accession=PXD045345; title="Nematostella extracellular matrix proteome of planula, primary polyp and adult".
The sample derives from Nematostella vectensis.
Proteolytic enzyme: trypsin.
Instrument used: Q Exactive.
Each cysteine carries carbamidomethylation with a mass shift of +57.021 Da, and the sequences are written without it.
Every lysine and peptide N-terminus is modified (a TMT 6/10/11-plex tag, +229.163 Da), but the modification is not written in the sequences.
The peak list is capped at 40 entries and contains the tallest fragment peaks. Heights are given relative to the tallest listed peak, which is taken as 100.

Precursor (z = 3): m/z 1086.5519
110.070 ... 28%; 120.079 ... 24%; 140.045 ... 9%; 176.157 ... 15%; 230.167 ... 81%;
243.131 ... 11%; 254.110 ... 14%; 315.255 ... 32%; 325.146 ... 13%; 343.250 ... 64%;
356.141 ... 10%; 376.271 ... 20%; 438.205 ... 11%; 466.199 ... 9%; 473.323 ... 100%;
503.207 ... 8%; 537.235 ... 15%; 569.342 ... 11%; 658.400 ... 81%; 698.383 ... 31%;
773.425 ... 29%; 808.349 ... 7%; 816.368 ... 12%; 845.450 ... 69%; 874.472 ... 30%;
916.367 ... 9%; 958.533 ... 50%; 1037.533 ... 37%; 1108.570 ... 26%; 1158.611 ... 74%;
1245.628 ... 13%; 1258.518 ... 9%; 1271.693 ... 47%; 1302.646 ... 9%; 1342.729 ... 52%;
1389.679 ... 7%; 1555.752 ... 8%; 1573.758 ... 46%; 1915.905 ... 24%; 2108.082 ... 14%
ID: LPEEFLEALAPSSAPSSGHAYTDGQPK [0.99]
Mods: only the fixed ones
Chemical formula: C140[13C]8H227N33[15N]2O47
Calculated mass: 3256.6658 Da
Error: -9.8 ppm
Share of listed intensity explained: 90%
Protein: Gelsolin-like domain-containing protein (NEMVEDRAFT_v1g177729, A7RGU9)
Measured neutral mass: 3256.634 Da
Residues whose order the peaks leave open: P2-E3, E7-A8, P11-A14, P15-S16, G24-Q25
Identified fragments: 110.070 H immonium, 120.079 F immonium, 230.167 cleaved tag, 243.131 internal LE, 315.255 a1, 343.250 b1, 356.141 internal PEE, 376.271 y1, 466.199 internal PSSGH, 473.323 y2, 503.207 internal PEEF, 537.235 internal PSSGHA, 569.342 b3, 658.400 y4, 698.383 b4, 773.425 y5, 845.450 b5, 874.472 y6, 958.533 b6, 1037.533 y7, 1108.570 y8, 1158.611 b8, 1245.628 y9, 1271.693 b9, 1302.646 y10, 1342.729 b10, 1389.679 y11, 1555.752 y13-H2O, 1573.758 y13, 1915.905 y17